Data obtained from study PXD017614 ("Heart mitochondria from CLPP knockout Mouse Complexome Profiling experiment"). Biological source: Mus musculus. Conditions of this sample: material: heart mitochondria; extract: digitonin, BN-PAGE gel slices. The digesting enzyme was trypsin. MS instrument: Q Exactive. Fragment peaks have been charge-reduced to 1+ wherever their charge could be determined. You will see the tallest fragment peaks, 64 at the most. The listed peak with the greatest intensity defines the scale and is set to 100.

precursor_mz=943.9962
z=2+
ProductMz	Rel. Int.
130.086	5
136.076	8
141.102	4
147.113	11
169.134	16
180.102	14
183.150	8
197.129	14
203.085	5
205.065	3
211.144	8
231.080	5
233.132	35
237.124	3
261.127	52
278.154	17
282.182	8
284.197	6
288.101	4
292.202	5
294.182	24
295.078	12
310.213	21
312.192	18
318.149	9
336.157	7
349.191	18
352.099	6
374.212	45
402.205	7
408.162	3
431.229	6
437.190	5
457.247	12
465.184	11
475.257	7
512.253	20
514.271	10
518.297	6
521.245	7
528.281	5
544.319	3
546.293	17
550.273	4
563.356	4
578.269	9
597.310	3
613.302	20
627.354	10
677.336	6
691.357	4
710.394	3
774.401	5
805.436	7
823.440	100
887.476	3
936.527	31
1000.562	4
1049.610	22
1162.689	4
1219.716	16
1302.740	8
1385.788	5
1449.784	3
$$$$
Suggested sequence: M[Oxidation]LLMM[Dioxidation]GLLLPLTYAMK, 80% or M[Oxidation]LLM[Dioxidation]MGLLLPLTYAMK, 10%
Protein match: Cytochrome c1, heme protein, mitochondrial (Cyc1, Q9D0M3)
Protein positions: 292-307
Annotated peaks, taking the likeliest candidate: y1 = 147.113; y2 = 278.154; y3 = 349.191; y4 = 512.253; y5 = 613.302; y7 = 823.440; y8 = 936.527; y9 = 1049.610; y10 = 1162.689; y11 = 1219.716; b2 = 261.127; b3 = 374.212; y1-NH3 = 130.086; y7-H2O = 805.436; b2-CH4SO = 197.129; b3-CH4SO = 310.213; b8-CH4SO = 887.476; b9-CH4SO = 1000.562; a2 = 233.132; int. LP-CO = 183.150; int. AM = 203.085; int. LP = 211.144; int. GLL = 284.197; int. PLT-H2O = 294.182; int. MM[Dioxidation] = 295.078; int. PLT = 312.192; int. TYA = 336.157; int. MM[Dioxidation]G = 352.099; int. LMM[Dioxidation] = 408.162; int. LMM[Dioxidation]G = 465.184; int. PLTY = 475.257; int. LLMM[Dioxidation] = 521.245; int. PLTYA = 546.293; int. PLTYAM = 677.336; immonium Y = 136.076